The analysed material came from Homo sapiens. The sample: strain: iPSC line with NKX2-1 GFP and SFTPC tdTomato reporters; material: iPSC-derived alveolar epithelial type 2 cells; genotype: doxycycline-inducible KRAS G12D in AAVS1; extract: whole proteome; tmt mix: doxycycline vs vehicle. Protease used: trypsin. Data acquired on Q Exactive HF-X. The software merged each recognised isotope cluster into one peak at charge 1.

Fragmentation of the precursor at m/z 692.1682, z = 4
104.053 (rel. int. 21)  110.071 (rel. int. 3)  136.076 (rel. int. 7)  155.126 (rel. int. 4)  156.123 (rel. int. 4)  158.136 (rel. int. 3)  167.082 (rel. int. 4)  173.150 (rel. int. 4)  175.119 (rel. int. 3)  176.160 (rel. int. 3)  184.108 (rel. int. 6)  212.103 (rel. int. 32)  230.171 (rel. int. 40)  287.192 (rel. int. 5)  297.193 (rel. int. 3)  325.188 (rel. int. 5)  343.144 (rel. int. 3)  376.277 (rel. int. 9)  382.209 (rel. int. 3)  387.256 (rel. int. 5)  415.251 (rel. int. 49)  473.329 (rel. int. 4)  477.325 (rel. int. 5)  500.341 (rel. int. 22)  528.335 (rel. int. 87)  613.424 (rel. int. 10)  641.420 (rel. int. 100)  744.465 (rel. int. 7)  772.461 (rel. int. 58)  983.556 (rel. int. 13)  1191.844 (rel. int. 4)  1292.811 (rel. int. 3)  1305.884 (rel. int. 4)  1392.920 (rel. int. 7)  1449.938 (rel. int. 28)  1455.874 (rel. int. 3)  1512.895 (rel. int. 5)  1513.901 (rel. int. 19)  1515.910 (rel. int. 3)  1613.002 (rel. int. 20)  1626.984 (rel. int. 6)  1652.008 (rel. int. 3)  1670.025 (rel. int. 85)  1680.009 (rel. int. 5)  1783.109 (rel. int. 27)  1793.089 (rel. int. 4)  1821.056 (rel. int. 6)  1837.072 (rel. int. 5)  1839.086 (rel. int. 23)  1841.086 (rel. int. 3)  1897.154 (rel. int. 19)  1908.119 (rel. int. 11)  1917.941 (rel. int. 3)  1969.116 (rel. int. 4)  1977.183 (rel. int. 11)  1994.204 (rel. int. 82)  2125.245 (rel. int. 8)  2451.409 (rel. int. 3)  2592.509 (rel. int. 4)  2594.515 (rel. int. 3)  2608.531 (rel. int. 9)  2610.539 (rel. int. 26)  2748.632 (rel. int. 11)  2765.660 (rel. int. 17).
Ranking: {"[TMT6plex]-GQILMPNIGYGSNK[TMT6plex]K[TMT6plex]TK[TMT6plex]": "99%"}
Mass error: -0.3 ppm; Species: Homo sapiens; Residues the ladder does not order: none
Ion assignments: 104.053: M immonium | 136.076: Y immonium | 184.108: internal PN-CO | 212.103: internal PN | 230.171: whole tag | 287.192: b1 | 325.188: internal PNI | 343.144: internal MPN | 376.277: y1 | 382.209: internal PNIG | 387.256: a2 | 415.251: b2 | 477.325: y2 | 500.341: a3 | 528.335: b3 | 613.424: a4 | 641.420: b4 | 744.465: a5 | 772.461: b5 | 983.556: b7 | 1191.844: y4 | 1305.884: y5 | 1392.920: y6 | 1449.938: y7 | 1613.002: y8 | 1652.008: y9-H2O | 1670.025: y9 | 1783.109: y10 | 1897.154: y11 | 1977.183: y12-NH3 | 1994.204: y12 | 2125.245: y13 | 2765.660: p